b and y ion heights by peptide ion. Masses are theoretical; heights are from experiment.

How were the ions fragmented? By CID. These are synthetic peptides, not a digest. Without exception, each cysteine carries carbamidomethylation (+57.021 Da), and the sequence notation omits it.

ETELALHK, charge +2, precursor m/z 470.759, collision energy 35
[147.113, 24] (y1); [231.098, 19] (b2); [284.172, 51] (y2); [291.192, 6] (y5(2+));
[355.713, 25] (y6(2+)); [360.140, 12] (b3); [397.256, 78] (y3); [406.237, 45] (y7(2+));
[544.261, 10] (b5); [581.377, 83] (y5); [657.345, 10] (b6); [710.420, 100] (y6);
[794.404, 60] (b7); [811.467, 1] (y7)

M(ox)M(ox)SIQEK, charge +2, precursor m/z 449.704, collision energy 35
[147.113, 15] (y1); [259.153, 9] (y4(2+)); [276.155, 32] (y2); [295.078, 30] (b2);
[376.186, 14] (y6(2+)); [382.110, 8] (b3); [404.214, 43] (y3); [495.194, 9] (b4);
[517.298, 22] (y4); [604.330, 100] (y5); [623.253, 22] (b5); [751.365, 16] (y6);
[752.295, 18] (b6)

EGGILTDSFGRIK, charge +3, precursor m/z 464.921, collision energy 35
[147.113, 1] (y1); [187.071, 1] (b2); [208.653, 1] (y3(2+)); [237.163, 1] (y4(2+));
[244.093, 1] (b3); [260.197, 1] (y2); [354.214, 8] (y6(2+)); [357.177, 1] (b4);
[411.727, 5] (y7(2+)); [416.298, 1] (y3); [462.251, 1] (y8(2+)); [470.261, 1] (b5);
[473.319, 2] (y4); [518.793, 100] (y9(2+)); [567.283, 1] (b11(2+)); [571.309, 1] (b6);
[575.335, 1] (y10(2+)); [603.846, 2] (y11(2+)); [620.388, 2] (y5); [632.356, 1] (y12(2+));
[686.336, 1] (b7); [707.420, 3] (y6); [773.368, 1] (b8); [822.447, 1] (y7);
[920.436, 1] (b9)

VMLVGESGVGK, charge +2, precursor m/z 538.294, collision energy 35
[204.134, 7] (y2); [231.116, 31] (b2); [303.203, 2] (y3); [317.164, 1] (y7(2+));
[344.200, 35] (b3); [360.224, 6] (y4); [366.698, 1] (y8(2+)); [423.240, 18] (y9(2+));
[443.269, 38] (b4); [447.256, 7] (y5); [488.760, 6] (y10(2+)); [500.290, 6] (b5);
[576.299, 10] (y6); [629.333, 6] (b6); [633.320, 100] (y7); [716.365, 4] (b7);
[732.389, 59] (y8); [773.386, 2] (b8); [845.473, 99] (y9); [872.455, 14] (b9);
[929.476, 2] (b10); [976.513, 3] (y10)

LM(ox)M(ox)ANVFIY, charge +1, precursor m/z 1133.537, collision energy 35
[408.162, 1] (b3); [442.234, 1] (y3); [479.199, 2] (b4); [541.302, 1] (y4);
[593.242, 4] (b5); [655.345, 1] (y5); [692.311, 28] (b6); [726.382, 1] (y6);
[839.379, 25] (b7); [873.417, 4] (y7); [952.463, 100] (b8); [1020.453, 1] (y8)

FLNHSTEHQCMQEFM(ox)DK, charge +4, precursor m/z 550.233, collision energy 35
[205.091, 1] (y3(2+)); [256.634, 1] (b4(2+)); [261.160, 5] (b2); [262.140, 5] (y2);
[278.625, 5] (y4(2+)); [300.150, 1] (b5(2+)); [343.147, 3] (y5(2+)); [350.674, 1] (b6(2+));
[365.505, 1] (b9(3+)); [375.203, 1] (b3); [407.176, 5] (y6(2+)); [409.175, 18] (y3);
[415.196, 1] (b7(2+)); [418.849, 25] (b10(3+)); [457.183, 3] (y10(3+)); [462.529, 6] (b11(3+));
[472.696, 3] (y7(2+)); [483.725, 20] (b8(2+)); [500.197, 2] (y11(3+)); [505.215, 83] (b12(3+));
[512.262, 2] (b4); [556.244, 28] (y4); [597.252, 2] (b14(3+)); [599.294, 2] (b5);
[608.576, 2] (y14(3+)); [616.741, 1] (y9(2+)); [627.770, 100] (b10(2+)); [646.591, 24] (y15(3+));
[684.285, 5] (y16(3+)); [684.606, 5] (b16(3+)); [685.270, 91] (y10(2+)); [685.286, 91] (y5);
[693.290, 96] (b11(2+)); [700.341, 1] (b6); [749.792, 1] (y11(2+)); [757.319, 48] (b12(2+));
[800.315, 1] (y12(2+)); [813.345, 19] (y6); [821.840, 21] (b13(2+)); [829.384, 1] (b7);
[843.831, 1] (y13(2+)); [895.375, 3] (b14(2+)); [912.361, 1] (y14(2+)); [944.385, 1] (y7);
[966.443, 4] (b8); [969.382, 1] (y15(2+)); [1025.924, 1] (y16(2+)); [1026.406, 1] (b16(2+));
[1094.501, 1] (b9); [1232.474, 1] (y9)

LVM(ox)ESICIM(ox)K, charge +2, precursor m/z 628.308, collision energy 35
[213.160, 5] (b2); [294.148, 7] (y2); [360.195, 9] (b3); [384.193, 1] (y6(2+));
[407.232, 7] (y3); [489.238, 9] (b4); [522.232, 100] (y8(2+)); [567.263, 27] (y4);
[571.766, 10] (y9(2+)); [576.270, 9] (b5); [680.347, 14] (y5); [689.354, 5] (b6);
[767.379, 20] (y6); [849.384, 5] (b7); [896.422, 27] (y7); [962.469, 6] (b8);
[1043.457, 32] (y8); [1109.504, 7] (b9); [1142.525, 1] (y9)

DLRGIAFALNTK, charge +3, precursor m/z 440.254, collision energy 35
[147.113, 1] (y1); [193.113, 1] (b3(2+)); [229.118, 2] (b2); [238.147, 3] (y4(2+));
[248.160, 3] (y2); [273.666, 21] (y5(2+)); [278.166, 4] (b5(2+)); [313.685, 37] (b6(2+));
[347.200, 96] (y6(2+)); [362.203, 22] (y3); [382.719, 29] (y7(2+)); [385.219, 2] (b3);
[387.219, 52] (b7(2+)); [422.737, 100] (b8(2+)); [442.241, 1] (b4); [467.771, 1] (y9(2+));
[475.287, 65] (y4); [479.279, 15] (b9(2+)); [536.301, 4] (b10(2+)); [546.325, 92] (y5);
[555.325, 22] (b5); [586.825, 3] (b11(2+)); [602.364, 6] (y11(2+)); [626.362, 54] (b6);
[693.393, 34] (y6); [764.430, 8] (y7); [773.430, 14] (b7); [844.468, 4] (b8);
[1071.595, 1] (b10)

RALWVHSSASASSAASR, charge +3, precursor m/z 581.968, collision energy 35
[167.098, 1] (y3(2+)); [171.118, 1] (b3(2+)); [175.119, 10] (y1); [228.146, 12] (b2);
[246.132, 6] (y5(2+)); [262.151, 4] (y2); [264.158, 3] (b4(2+)); [325.167, 1] (y7(2+));
[333.188, 11] (y3); [341.230, 10] (b3); [368.683, 24] (y8(2+)); [382.222, 100] (b6(2+));
[404.201, 28] (y9(2+)); [404.225, 28] (y4); [425.738, 66] (b7(2+)); [469.254, 37] (b8(2+));
[491.233, 44] (y11(2+)); [491.257, 44] (y5); [504.772, 44] (b9(2+)); [527.309, 30] (b4);
[548.288, 59] (b10(2+)); [559.763, 52] (y12(2+)); [578.289, 15] (y6); [609.297, 9] (y13(2+));
[626.377, 76] (b5); [627.323, 57] (b12(2+)); [649.326, 59] (y7); [702.337, 19] (y14(2+));
[706.357, 15] (b14(2+)); [736.358, 93] (y8); [741.876, 17] (b15(2+)); [758.879, 57] (y15(2+));
[763.436, 35] (b6); [785.392, 20] (b16(2+)); [794.397, 48] (y16(2+)); [807.396, 41] (y9);
[850.468, 4] (b7); [894.428, 39] (y10); [937.500, 10] (b8); [981.460, 52] (y11);
[1008.537, 3] (b9); [1118.518, 1] (y12); [1217.587, 1] (y13); [1253.639, 1] (b12)

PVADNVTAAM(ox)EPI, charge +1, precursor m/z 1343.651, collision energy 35
[383.193, 2] (b4); [497.235, 3] (b5); [576.270, 1] (y5); [596.304, 9] (b6);
[697.352, 8] (b7); [748.355, 6] (y7); [768.389, 12] (b8); [839.426, 13] (b9);
[847.423, 2] (y8); [961.466, 1] (y9); [986.461, 18] (b10); [1115.504, 100] (b11);
[1212.557, 2] (b12)

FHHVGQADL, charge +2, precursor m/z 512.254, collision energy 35
[247.129, 10] (y2); [261.135, 1] (b4(2+)); [285.135, 11] (b2); [318.166, 5] (y3);
[353.675, 6] (b6(2+)); [370.190, 1] (y7(2+)); [389.193, 16] (b7(2+)); [422.194, 10] (b3);
[438.720, 12] (y8(2+)); [446.707, 100] (b8(2+)); [503.246, 28] (y5); [521.262, 7] (b4);
[578.283, 4] (b5); [602.314, 5] (y6); [706.342, 14] (b6); [739.373, 9] (y7);
[777.379, 18] (b7); [876.432, 1] (y8); [892.406, 5] (b8)

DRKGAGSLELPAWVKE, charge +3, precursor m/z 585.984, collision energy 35
[188.116, 1] (y3(2+)); [229.130, 1] (b4(2+)); [272.135, 3] (b2); [276.155, 14] (y2);
[281.155, 1] (y4(2+)); [293.159, 1] (b6(2+)); [336.675, 1] (b7(2+)); [365.200, 23] (y6(2+));
[375.224, 9] (y3); [393.217, 9] (b8(2+)); [400.230, 3] (b3); [421.742, 6] (y7(2+));
[457.738, 20] (b9(2+)); [486.263, 1] (y8(2+)); [514.280, 55] (b10(2+)); [528.289, 6] (b5);
[542.805, 4] (y9(2+)); [561.303, 9] (y4); [562.807, 7] (b11(2+)); [585.310, 1] (b6);
[586.322, 1] (y10(2+)); [598.325, 6] (b12(2+)); [632.340, 7] (y5); [650.351, 1] (y12(2+));
[672.342, 4] (b7); [691.365, 25] (b13(2+)); [729.393, 100] (y6); [740.899, 86] (b14(2+));
[785.426, 6] (b8); [804.946, 14] (b15(2+)); [842.477, 16] (y7); [914.469, 9] (b9);
[971.520, 10] (y8); [1027.553, 14] (b10); [1084.604, 1] (y9); [1124.606, 1] (b11);
[1171.636, 1] (y10); [1195.643, 1] (b12); [1228.657, 1] (y11); [1381.722, 1] (b13);
[1480.791, 1] (b14)